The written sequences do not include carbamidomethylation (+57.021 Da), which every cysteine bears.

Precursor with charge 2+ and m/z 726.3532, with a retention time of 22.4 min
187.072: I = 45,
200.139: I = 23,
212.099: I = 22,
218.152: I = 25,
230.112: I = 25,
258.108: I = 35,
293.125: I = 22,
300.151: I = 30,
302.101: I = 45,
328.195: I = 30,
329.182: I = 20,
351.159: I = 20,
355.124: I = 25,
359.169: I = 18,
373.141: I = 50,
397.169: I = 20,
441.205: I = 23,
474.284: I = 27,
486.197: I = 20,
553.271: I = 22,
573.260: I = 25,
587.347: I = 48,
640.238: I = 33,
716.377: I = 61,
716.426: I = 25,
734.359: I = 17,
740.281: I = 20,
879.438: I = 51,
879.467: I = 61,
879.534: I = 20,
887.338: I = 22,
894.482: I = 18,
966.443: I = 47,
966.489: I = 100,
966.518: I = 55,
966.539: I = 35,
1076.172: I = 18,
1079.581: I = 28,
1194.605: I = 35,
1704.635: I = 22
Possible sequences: {"ADADLSYELQQAK": "99%"}
Molecular formula: C62H98N16O24; Calculated mass: 1450.6940 Da; Intensity explained: 46%
Labelled peaks:
- b2+, 187.072
- y2-H2O+, 200.139
- y2+, 218.152
- a3+, 230.112
- b3+, 258.108
- DAD internal, 302.101
- y3-NH3+, 329.182
- b4-H2O+, 355.124
- b4+, 373.141
- b6+, 573.260
- y5+, 587.347
- y7+, 879.467
- y8+, 966.489
- y9+, 1079.581
- y10+, 1194.605

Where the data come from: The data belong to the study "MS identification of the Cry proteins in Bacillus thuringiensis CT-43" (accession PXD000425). Material from Bacillus thuringiensis was analysed. Experimental condition: strain: CT-43. Proteins were cut into peptides with trypsin.